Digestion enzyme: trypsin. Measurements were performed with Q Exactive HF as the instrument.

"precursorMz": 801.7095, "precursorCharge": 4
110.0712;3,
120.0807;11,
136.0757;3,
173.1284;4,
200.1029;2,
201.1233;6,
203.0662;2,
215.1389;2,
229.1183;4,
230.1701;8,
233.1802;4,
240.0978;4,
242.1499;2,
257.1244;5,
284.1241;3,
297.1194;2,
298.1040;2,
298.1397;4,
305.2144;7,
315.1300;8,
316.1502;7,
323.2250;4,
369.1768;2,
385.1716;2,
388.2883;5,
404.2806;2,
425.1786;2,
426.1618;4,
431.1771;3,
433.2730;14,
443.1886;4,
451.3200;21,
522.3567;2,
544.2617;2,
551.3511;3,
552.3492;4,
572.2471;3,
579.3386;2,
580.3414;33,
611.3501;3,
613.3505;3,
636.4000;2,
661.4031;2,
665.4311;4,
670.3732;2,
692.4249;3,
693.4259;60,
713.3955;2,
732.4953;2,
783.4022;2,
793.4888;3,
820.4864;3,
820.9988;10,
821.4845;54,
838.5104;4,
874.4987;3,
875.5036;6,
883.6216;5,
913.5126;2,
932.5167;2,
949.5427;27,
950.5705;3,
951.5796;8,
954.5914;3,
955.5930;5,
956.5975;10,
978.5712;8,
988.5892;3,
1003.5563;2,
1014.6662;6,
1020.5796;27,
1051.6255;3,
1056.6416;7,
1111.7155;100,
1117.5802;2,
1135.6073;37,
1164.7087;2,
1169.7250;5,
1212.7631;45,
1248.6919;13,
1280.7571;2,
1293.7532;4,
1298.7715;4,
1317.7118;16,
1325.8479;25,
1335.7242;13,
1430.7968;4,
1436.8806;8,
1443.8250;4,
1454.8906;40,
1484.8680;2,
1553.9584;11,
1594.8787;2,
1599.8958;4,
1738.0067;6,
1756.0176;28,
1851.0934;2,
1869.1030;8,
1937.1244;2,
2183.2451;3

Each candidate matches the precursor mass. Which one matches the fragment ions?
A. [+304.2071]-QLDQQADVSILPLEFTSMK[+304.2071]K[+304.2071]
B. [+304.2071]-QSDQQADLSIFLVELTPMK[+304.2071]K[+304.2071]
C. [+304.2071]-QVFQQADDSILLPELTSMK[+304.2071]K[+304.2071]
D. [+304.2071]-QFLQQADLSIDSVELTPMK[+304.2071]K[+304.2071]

Answer: D
b and y ions matched to peaks: 5 for A, 9 for B, 6 for C and 22 for D.

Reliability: near certain, 99%
Assigned peaks: y4 (1111.7155), b3 (693.4259), b4 (821.4845), y5 (1212.7631), y7 (1454.8906), b7 (1135.6073), b2 (580.3414), y10 (1756.0176), b6 (1020.5796), b5 (949.5427), y6 (1325.8479), y1 (451.3200), b9-H2O (1317.7118), b1 (433.2730), b8 (1248.6919), b9 (1335.7242), y8 (1553.9584), imm. F (120.0807), y9++ (820.9988), y11 (1869.1030), y12++ (978.5712), internal-QAD (315.1300), y7-H2O (1436.8806), internal-DLS (316.1502), tag ion (305.2144), internal-LS (201.1233), y3 (1014.6662), y18+++ (875.5036), y10-H2O (1738.0067), internal-QQ (257.1244), y2 (883.6216), internal-QQAD (443.1886), internal-DL (229.1183), internal-LS-CO (173.1284), internal-DLS-H2O (298.1397), a3 (665.4311), b10-H2O (1430.7968), a2 (552.3492), internal-DSVE (431.1771), a4 (793.4888), internal-PMK[+304.2071] (661.4031), internal-QA (200.1029), b6-NH3 (1003.5563), internal-DS (203.0662), internal-LT (215.1389), internal-LQ (242.1499), b5-NH3 (932.5167), y11-H2O (1851.0934)